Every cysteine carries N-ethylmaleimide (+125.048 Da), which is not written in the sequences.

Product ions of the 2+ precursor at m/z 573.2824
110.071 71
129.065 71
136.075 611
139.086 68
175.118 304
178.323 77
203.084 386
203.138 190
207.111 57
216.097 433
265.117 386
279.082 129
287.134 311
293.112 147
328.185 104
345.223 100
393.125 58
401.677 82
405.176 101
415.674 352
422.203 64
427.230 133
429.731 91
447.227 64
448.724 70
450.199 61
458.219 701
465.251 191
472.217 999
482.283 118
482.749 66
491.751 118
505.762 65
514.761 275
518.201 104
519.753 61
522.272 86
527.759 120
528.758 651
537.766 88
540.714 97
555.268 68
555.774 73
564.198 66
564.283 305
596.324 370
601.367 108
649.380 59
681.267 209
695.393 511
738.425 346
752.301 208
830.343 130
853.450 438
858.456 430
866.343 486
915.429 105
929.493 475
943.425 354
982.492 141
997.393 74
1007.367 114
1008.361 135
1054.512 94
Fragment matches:
y2	203.138
y5	601.367
y6	738.425
y7	853.450
y7(2+)	427.230
y8	982.492
y8(2+)	491.751
b2	293.112
b6	830.343
b6(2+)	415.674
b7	943.425
b7(2+)	472.217
b8(2+)	528.758
y8-H2O(2+)	482.749
b8-H2O(2+)	519.753
a2	265.117
a7	915.429
prec-H2O(2+)	564.283
imm H	110.071
imm Y	136.075
Sequence: YEDHRELLA
Match probability: 0.99
Could also be: none close
PTMs: none; Calculated monoisotopic mass: 1144.5513 Da; Precursor error: -0.9 ppm; Bond coverage: 7 of 8; Residues whose order the peaks leave open: R5-E6

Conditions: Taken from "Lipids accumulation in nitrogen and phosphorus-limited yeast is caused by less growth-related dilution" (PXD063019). Organisms in this study: Yarrowia lipolytica and Rhodotorula toruloides. Experimental condition: strain: IFO0880; material: cells; method: label-free data-dependent acquisition, Orbitrap Fusion Lumos. Digestion protease: trypsin. Fragmentation technique: HCD.